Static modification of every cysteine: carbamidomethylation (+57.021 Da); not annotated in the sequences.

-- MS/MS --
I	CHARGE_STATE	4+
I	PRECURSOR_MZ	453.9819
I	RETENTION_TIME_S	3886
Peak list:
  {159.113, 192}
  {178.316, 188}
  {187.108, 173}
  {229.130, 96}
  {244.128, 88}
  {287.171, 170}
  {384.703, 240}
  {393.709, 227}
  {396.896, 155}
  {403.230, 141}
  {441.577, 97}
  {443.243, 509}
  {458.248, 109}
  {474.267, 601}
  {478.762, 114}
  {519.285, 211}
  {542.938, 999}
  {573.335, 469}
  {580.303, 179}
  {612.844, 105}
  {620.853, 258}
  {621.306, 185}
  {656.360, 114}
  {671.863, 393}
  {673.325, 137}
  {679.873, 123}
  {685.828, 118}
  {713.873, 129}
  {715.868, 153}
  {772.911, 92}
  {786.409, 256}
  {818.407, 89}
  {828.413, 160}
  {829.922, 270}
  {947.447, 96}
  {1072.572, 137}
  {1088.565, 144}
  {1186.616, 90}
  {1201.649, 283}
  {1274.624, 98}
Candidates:
  SVPQLHFHYDESVVR: probable, 90%
Modified residues: none
Chemical formula: C82H121N23O24
Monoisotopic mass: 1811.8955 Da
Mass error: +1.7 ppm
Share of listed intensity explained: 22%
Cleavages seen: 4 of 14
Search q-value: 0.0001
Observed mass: 1811.898 Da
Labelled peaks: y13+++ 542.938, b2 187.108, c10++ 621.306, c11++ 685.828, c14++ 828.413, a2 159.113

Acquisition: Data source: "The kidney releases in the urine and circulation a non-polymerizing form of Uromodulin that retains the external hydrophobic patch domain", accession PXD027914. Sample conditions: organism: Homo sapiens; method: Orbitrap Fusion Lumos, trypsin digest, EThcD. The enzyme used for digestion was trypsin. Acquired with EThcD fragmentation.